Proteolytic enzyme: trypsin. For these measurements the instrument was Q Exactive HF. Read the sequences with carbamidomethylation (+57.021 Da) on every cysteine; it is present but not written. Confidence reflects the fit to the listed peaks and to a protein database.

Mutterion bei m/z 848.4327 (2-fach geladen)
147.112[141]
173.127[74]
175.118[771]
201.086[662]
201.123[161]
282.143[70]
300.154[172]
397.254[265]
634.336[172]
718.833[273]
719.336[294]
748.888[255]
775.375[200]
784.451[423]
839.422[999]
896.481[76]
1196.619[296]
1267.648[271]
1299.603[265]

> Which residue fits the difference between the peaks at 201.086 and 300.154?
Observed 99.068, residue mass 99.068, matched to valine (V).

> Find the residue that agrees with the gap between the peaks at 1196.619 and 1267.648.
Difference 71.029, in line with alanine (A) (residue mass 71.037).

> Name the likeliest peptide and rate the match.
EAVEAGDKDAALEHLK, confident, 99%

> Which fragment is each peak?
147.112 [y1]; 397.254 [y3]; 896.481 [y8]; 1196.619 [y11]; 1267.648 [y12]; 634.336 [y12^2+]; 201.086 [b2]; 300.154 [b3]; 1299.603 [b13]; 718.833 [b14^2+]; 775.375 [b15^2+]; 282.143 [b3-H2O]; 839.422 [p-H2O^2+]; 719.336 [b14^2+ M+1]

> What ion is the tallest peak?
The ion p-H2O^2+ accounts for m/z 839.422: the whole peptide after loss of water.